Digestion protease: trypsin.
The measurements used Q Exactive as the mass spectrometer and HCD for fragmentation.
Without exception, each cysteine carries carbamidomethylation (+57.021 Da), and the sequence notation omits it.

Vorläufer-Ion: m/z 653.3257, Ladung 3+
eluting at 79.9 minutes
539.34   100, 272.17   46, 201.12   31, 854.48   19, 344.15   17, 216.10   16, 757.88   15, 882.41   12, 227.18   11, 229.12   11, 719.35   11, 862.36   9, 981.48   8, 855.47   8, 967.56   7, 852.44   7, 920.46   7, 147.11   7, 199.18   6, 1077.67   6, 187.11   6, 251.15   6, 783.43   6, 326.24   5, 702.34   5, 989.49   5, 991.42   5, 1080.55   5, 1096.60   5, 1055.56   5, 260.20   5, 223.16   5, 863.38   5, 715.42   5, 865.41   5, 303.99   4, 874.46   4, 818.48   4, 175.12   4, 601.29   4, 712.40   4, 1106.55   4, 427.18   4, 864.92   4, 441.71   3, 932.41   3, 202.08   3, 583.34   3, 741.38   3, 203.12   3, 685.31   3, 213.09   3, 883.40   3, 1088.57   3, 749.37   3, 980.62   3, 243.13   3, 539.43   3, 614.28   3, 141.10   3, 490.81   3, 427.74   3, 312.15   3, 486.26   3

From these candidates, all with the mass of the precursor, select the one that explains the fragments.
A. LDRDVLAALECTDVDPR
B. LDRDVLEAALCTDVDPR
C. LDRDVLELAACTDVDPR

Choose A, LDRDVLAALECTDVDPR.

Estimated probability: 99%
Marked peaks:
175.12: y1
272.17: y2
486.26: y4
601.29: y5
702.34: y6
862.36: y7
991.42: y8
865.41: y15++
229.12: b2
712.40: b6
783.43: b7
854.48: b8
427.74: b8++
967.56: b9
1096.60: b10
685.31: y6-NH3
201.12: a2
312.15: VDP internal
427.18: DVDP internal